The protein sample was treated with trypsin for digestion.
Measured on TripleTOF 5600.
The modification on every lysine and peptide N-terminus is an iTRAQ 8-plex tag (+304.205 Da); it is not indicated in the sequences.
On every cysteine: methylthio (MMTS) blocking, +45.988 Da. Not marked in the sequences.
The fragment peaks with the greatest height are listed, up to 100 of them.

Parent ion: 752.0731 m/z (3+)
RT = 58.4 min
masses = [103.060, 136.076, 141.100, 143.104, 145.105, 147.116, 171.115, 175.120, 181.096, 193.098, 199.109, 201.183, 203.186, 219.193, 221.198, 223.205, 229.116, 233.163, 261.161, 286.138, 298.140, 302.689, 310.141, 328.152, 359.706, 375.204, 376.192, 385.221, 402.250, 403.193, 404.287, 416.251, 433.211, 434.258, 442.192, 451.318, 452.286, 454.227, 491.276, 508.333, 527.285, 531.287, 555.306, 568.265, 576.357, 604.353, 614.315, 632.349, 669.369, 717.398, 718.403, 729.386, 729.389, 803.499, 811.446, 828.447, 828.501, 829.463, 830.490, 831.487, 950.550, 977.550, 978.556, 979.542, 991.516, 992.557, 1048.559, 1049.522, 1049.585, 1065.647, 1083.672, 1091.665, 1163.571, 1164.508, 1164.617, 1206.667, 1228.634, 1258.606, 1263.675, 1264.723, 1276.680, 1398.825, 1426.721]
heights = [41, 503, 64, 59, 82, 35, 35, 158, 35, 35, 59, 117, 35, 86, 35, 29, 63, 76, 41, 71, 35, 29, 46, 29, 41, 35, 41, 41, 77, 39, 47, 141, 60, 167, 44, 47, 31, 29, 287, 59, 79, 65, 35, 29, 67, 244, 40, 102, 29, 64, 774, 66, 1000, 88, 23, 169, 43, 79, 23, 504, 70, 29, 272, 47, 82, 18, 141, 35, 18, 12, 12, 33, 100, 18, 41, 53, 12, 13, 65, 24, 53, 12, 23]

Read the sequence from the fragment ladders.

Precursor m/z 752.0731, charge 3+, neutral mass 2253.197 Da.

The y-ion series, read from the C-terminus, with a start of 19.018 (water plus a proton):
y1 175.120: +156.102 = R
y3 402.250: +227.130 = a gap that may be A + R, or L/I + N, or Q + V (this step gives no order)
y4 531.287: +129.037 = E
y6 729.389: +198.102 = a gap that may be P + T (this step gives no order)
y7 828.447: +99.058 = V
y8 991.516: +163.069 = Y
y10 1163.571: +172.055 = a gap that may be D + G (this step gives no order)
Difference between MH+ and the last y ion: 1090.63 = an unread stretch

For the b series, read from the N-terminus and start from a proton (1.007):
b1 434.258: +433.251 = E with the terminal +304.21
b2 491.276: +57.018 = G
b3 604.353: +113.077 = L/I
b4 718.403: +114.050 = N
b5 831.487: +113.084 = L/I
b6 978.556: +147.069 = F
b8 1206.667: +228.111 = a gap that may be D + L/I, or E + V, or M + P (this step gives no order)
b9 1263.675: +57.008 = G

Given the precursor mass, the b ion at 978.556 and the y ion at 1163.571 break bonds that are 113.09 apart: L/I
Given the precursor mass, the b ion at 1206.667 and the y ion at 1163.571 break bonds that are 115.03 apart: D

Together the steps give EGLNLFLDGYV[gap 198.102]E[gap 227.130]R, with each open stretch written as its mass. L stands for leucine or isoleucine, which have the same mass.

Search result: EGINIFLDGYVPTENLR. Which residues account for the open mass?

PT accounts for the 198.102 gap (calc. 198.100).
NL accounts for the 227.130 gap (calc. 227.127).
Whole peptide: calculated 2253.195 Da, measured 2253.197.

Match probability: 99%
Matched peaks:
| m/z | ion |
|---|---|
| 136.076 | imm. Y |
| 171.115 | GI internal |
| 175.120 | y1 |
| 181.096 | PT-H2O internal |
| 199.109 | PT internal |
| 229.116 | LD internal |
| 233.163 | IF-CO internal |
| 261.161 | IF internal |
| 286.138 | LDG internal |
| 310.141 | PTE-H2O internal |
| 328.152 | PTE internal |
| 375.204 | NIF internal |
| 385.221 | y3-NH3 |
| 402.250 | y3 |
| 433.211 | FLDG internal |
| 434.258 | b1 |
| 442.192 | PTEN internal |
| 491.276 | b2 |
| 531.287 | y4 |
| 576.357 | a3 |
| 604.353 | b3 |
| 614.315 | y5-H2O |
| 718.403 | b4 |
| 729.389 | y6 |
| 811.446 | y7-NH3 |
| 828.447 | y7 |
| 831.487 | b5 |
| 978.556 | b6 |
| 991.516 | y8 |
| 1048.559 | y9 |
| 1163.571 | y10 |
| 1206.667 | b8 |
| 1263.675 | b9 |